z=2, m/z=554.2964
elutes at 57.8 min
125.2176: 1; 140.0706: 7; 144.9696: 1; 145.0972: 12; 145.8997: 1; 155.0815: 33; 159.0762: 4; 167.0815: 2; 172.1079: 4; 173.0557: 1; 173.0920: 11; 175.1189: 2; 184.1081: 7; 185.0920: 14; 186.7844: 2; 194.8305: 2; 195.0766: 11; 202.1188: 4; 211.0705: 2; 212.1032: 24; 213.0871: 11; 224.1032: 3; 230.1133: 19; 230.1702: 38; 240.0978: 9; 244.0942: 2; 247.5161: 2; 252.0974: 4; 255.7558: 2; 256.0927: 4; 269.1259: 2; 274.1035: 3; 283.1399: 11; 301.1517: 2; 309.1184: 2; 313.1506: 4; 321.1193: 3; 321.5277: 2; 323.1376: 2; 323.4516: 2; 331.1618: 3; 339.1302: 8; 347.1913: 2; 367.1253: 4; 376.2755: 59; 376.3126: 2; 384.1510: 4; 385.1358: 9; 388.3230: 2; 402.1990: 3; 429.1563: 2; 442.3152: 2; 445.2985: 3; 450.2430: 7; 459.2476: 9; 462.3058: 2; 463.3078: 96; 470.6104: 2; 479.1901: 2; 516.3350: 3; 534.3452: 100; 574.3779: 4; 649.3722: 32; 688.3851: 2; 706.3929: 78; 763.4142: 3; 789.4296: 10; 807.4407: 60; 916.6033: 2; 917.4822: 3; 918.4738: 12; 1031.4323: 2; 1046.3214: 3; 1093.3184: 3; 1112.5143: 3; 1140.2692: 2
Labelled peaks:
* 376.2755 = y1+ +K[+229.1629]
* 463.3078 = y2+ +S
* 534.3452 = y3+ +A
* 649.3722 = y4+ +D
* 706.3929 = y5+ +G
* 807.4407 = y6+ +T
* 173.0920 = b2+ +AT
* 301.1517 = b3+ +Q
* 402.1990 = b4+ +T
* 445.2985 = y2-H2O+
* 516.3350 = y3-H2O+
* 688.3851 = y5-H2O+
* 789.4296 = y6-H2O+
* 917.4822 = y7-H2O+
* 918.4738 = y7-NH3+
* 459.2476 = y7-H2O++
* 155.0815 = b2-H2O+
* 283.1399 = b3-H2O+
* 145.0972 = a2+
* 159.0762 = internal-TG
* 173.0557 = internal-GD
* 202.1188 = internal-TQ-CO
* 212.1032 = internal-TQ-H2O
* 230.1133 = internal-TQ
* 244.0942 = internal-GDA
* 256.0927 = internal-TGD-H2O
* 274.1035 = internal-TGD
* 313.1506 = internal-TQT-H2O
* 331.1618 = internal-TQT
* 230.1702 = tag ion
Best match: ATQTGDASK[+229.1629], probability 0.99
Modified residues: a TMT 6/10/11-plex tag on K9
Intensity explained: 79%
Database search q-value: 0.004
Source protein: Filamin-B (FLNB, O75369)
Precursor neutral mass: 1106.578 Da

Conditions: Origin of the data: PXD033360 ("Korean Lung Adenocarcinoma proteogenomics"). The sample comes from Homo sapiens. The protein sample was treated with trypsin for digestion. Acquisition: HCD on Q Exactive.